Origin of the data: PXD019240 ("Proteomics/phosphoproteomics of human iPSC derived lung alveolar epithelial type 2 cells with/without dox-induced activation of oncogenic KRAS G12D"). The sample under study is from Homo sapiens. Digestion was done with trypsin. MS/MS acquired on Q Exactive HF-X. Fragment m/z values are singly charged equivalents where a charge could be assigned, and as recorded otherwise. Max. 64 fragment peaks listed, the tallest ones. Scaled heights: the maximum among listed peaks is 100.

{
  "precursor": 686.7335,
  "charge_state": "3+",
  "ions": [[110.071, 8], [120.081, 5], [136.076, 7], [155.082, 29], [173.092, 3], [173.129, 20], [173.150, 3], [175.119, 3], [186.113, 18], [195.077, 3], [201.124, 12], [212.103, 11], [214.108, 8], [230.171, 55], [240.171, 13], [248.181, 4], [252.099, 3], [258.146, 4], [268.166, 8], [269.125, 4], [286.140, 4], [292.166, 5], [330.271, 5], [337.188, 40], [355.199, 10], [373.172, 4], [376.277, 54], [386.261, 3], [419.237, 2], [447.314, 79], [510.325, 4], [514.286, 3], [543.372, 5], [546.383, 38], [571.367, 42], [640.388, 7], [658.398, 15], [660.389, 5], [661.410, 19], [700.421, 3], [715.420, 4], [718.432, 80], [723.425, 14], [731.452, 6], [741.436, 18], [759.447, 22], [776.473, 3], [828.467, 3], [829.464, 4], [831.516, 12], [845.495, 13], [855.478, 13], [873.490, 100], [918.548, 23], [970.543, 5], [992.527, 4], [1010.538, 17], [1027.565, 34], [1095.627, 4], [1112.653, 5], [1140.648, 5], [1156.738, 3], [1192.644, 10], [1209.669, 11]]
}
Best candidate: (+229.16)-IK(+100.02)STNPGISIGDVAK(+229.16)
Match probability: 90%
Molecular formula: C85[13C]8H158N20[15N]2O29
Calculated monoisotopic mass: 2057.1774 Da
Precursor error: +0.6 ppm
Cleavages seen: 13 of 14
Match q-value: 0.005
Organism: Homo sapiens
Fragment matches: PG internal = 155.082 | IS-CO internal = 173.129 | IS internal = 201.124 | NP internal = 212.103 | whole tag = 230.171 | GIS internal = 258.146 | PGI internal = 268.166 | NPG internal = 269.125 | IGD internal = 286.140 | PGIS internal = 355.199 | SIGD internal = 373.172 | y1 = 376.277 | y2 = 447.314 | b7 2+ = 514.286 | a2 = 543.372 | y3 = 546.383 | b2 = 571.367 | b3-H2O = 640.388 | b3 = 658.398 | y4 = 661.410 | y5-H2O = 700.421 | y5 = 718.432 | a4 = 731.452 | b4-H2O = 741.436 | b4 = 759.447 | y6 = 831.516 | a5 = 845.495 | b5-H2O = 855.478 | b5 = 873.490 | y7 = 918.548 | b6 = 970.543 | b7-NH3 = 1010.538 | b7 = 1027.565 | a8 = 1112.653 | b8 = 1140.648 | b9-H2O = 1209.669